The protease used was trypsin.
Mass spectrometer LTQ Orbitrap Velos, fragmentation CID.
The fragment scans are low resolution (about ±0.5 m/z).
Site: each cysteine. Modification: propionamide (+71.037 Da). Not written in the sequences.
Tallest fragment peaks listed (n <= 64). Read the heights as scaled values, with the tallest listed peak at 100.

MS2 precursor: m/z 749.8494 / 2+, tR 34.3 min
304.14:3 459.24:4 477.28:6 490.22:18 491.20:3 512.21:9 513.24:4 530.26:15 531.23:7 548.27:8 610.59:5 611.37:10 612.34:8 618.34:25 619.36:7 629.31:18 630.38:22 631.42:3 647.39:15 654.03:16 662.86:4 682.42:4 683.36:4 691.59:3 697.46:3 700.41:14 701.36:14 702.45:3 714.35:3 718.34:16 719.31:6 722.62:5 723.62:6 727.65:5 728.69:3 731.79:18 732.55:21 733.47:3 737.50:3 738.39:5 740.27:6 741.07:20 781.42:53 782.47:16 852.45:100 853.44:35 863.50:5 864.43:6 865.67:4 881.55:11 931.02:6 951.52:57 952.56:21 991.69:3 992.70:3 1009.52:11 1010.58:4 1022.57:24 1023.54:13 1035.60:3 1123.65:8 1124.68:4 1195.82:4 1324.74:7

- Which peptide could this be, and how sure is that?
  SSSNTAVAYQWER (99%)

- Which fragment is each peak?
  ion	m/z
y2	304.14
b5-H2O	459.24
b5	477.28
y3	490.22
y3 13C	491.20
b6-H2O	530.26
b6	548.27
y4	618.34
b7-H2O	629.31
b7-NH3	630.38
b7-NH3 13C	631.42
b7	647.39
y11-H2O(2+)	654.03
y11(2+)	662.86
b8-H2O	700.41
b8-NH3	701.36
b8-NH3 13C	702.45
b8	718.34
b8 13C	719.31
parent-H2O(2+)	741.07
y5	781.42
y5 13C	782.47
y6	852.45
y6 13C	853.44
b9-H2O	863.50
b9-NH3	864.43
b9	881.55
y7	951.52
y7 13C	952.56
b10	1009.52
b10 13C	1010.58
y8	1022.57
y8 13C	1023.54
y9	1123.65
y9 13C	1124.68

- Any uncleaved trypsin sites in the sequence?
  No.

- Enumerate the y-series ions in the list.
  y2, y3, y4, y5, y6, y7, y8, y9 and y11.

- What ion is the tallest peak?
  The ion at m/z 852.45 is y6, corresponding to the last 6 residues (AYQWER), charge 1+.

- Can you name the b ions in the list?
  b5, b6, b7, b8, b9 and b10.